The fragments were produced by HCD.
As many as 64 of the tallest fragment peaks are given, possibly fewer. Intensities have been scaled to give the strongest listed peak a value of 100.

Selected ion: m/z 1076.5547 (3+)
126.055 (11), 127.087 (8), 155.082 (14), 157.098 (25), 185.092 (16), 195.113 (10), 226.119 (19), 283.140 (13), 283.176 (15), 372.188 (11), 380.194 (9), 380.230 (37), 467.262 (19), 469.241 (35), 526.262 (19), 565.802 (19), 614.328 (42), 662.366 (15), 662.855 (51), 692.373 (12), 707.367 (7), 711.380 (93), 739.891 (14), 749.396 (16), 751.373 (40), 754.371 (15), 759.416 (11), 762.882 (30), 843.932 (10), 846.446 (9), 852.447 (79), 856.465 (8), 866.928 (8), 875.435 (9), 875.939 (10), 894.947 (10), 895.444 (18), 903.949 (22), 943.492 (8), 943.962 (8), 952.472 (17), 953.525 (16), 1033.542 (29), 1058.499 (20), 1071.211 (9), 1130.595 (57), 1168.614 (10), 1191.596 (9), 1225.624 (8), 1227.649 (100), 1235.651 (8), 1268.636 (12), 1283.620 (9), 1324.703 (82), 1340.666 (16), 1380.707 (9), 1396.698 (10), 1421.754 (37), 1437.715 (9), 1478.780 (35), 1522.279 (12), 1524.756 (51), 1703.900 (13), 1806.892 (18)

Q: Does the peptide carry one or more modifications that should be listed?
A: No reportable modification.

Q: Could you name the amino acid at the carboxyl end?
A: Q = glutamine.

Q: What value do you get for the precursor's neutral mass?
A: 3226.642 Da, obtained as 3 × (m/z − 1.00728).

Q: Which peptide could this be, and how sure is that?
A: SPPGKPQGPPPQGGNQPQGPPPPPGKPQGPPQQ
Estimated confidence: secure

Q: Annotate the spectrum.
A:
m/z 127.087: int PG-CO
m/z 155.082: int PG
m/z 157.098: a(2)
m/z 185.092: b(2)
m/z 195.113: int PP
m/z 226.119: int PQ
m/z 283.140: int PQG
m/z 283.176: int PGK
m/z 372.188: y(3)
m/z 380.194: int PQGP
m/z 380.230: int PPGK
m/z 467.262: b(5)
m/z 469.241: y(4)
m/z 526.262: y(5)
m/z 565.802: y(11) 2+
m/z 614.328: y(12) 2+
m/z 662.855: y(13) 2+
m/z 692.373: b(7)
m/z 711.380: y(14) 2+
m/z 739.891: y(15) 2+
m/z 749.396: b(8)
m/z 751.373: y(7)
m/z 754.371: b(16)-NH3 2+
m/z 762.882: b(16) 2+
m/z 843.932: y(17)-NH3 2+
m/z 846.446: b(9)
m/z 852.447: y(17) 2+
m/z 866.928: b(18)-NH3 2+
m/z 875.435: b(18) 2+
m/z 875.939: b(18) 2+ isotope
m/z 894.947: b(19)-H2O 2+
m/z 895.444: b(19)-NH3 2+
m/z 903.949: b(19) 2+
m/z 943.492: b(10)
m/z 943.962: b(20)-NH3 2+
m/z 952.472: b(20) 2+
m/z 1033.542: y(10)
m/z 1130.595: y(11)
m/z 1168.614: b(12)
m/z 1191.596: y(24) 2+
m/z 1225.624: b(13)
m/z 1227.649: y(12)
m/z 1268.636: y(26) 2+
m/z 1324.703: y(13)
m/z 1396.698: b(15)
m/z 1421.754: y(14)
m/z 1478.780: y(15)
m/z 1522.279: y(31) 2+
m/z 1524.756: b(16)
m/z 1703.900: y(17)
m/z 1806.892: b(19)

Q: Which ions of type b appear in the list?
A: b2, b5, b7, b8, b9, b10, b12, b13, b15, b16, b18, b19 and b20.